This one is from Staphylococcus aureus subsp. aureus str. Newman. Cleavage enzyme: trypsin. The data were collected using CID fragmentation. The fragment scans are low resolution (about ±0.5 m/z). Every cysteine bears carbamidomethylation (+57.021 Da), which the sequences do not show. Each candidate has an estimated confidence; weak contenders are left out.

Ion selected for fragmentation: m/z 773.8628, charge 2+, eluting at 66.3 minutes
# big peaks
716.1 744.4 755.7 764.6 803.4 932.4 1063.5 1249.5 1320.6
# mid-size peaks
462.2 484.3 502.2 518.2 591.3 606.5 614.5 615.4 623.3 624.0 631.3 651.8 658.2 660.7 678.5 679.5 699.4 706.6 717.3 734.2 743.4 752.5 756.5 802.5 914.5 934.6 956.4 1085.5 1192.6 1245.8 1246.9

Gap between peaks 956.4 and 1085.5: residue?
The residue matching the gap of 129.1 is glutamate (E), residue mass 129.0.

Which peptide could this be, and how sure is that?
- ILAGEMEPDEGSYK[Label:13C(6)15N(2)] (confidence 99%)

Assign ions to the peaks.
462.2 y4; 591.3 y5; 803.4 y7; 932.4 y8; 1063.5 y9; 1192.6 y10; 1249.5 y11; 1320.6 y12; 660.7 y12(2+); 484.3 b5; 744.4 b7; 956.4 b9; 1085.5 b10; 914.5 y8-18; 651.8 y12-18(2+); 764.6 parent-18(2+)

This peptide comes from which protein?
ABC transporter ATP-binding protein (NWMN_1303, A0A0H3KCP0), residues 364 to 377.